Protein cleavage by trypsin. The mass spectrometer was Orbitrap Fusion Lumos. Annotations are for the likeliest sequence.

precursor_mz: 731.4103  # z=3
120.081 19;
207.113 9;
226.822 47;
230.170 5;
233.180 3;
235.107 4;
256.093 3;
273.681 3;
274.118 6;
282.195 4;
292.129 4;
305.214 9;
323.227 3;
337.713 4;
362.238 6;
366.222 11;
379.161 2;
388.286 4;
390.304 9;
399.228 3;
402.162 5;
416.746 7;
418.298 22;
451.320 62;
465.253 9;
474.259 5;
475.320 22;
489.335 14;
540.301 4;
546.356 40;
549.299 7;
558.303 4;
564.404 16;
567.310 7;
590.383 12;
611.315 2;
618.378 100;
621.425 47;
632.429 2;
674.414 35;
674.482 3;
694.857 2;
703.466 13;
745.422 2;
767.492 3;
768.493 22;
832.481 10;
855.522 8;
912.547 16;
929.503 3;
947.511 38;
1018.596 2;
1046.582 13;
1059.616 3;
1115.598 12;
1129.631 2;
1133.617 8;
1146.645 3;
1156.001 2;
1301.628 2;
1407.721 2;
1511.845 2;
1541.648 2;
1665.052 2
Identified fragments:
| m/z | ion |
|---|---|
| 451.320 | y1 +K[+304.2071] |
| 564.404 | y2 +L |
| 621.425 | y3 +G |
| 768.493 | y4 +F |
| 855.522 | y5 +S |
| 912.547 | y6 +G |
| 1059.616 | y7 +F |
| 1146.645 | y8 +S |
| 362.238 | b1 +[+304.2071]-G |
| 475.320 | b2 +L |
| 546.356 | b3 +A |
| 674.414 | b4 +Q |
| 832.481 | b6 +GT |
| 947.511 | b7 +D |
| 1046.582 | b8 +V |
| 1133.617 | b9 +S |
| 929.503 | b7-H2O |
| 1115.598 | b9-H2O |
| 207.113 | int SF-CO |
| 235.107 | int SF |
| 274.118 | int SFG-H2O |
| 292.129 | int SFG |
| 379.161 | int SFGS |
| 402.162 | int QGTD |
| 120.081 | immonium F |
| 305.214 | cleaved tag |
Interpretation: [+304.2071]-GLAQGTDVSFGSFGLK[+304.2071], probability 0.99
Monoisotopic mass: 2191.2134 Da
Mass error: -2.0 ppm
Matched intensity: 56%
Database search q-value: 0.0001
Order not fixed by the main ion series: G5-T6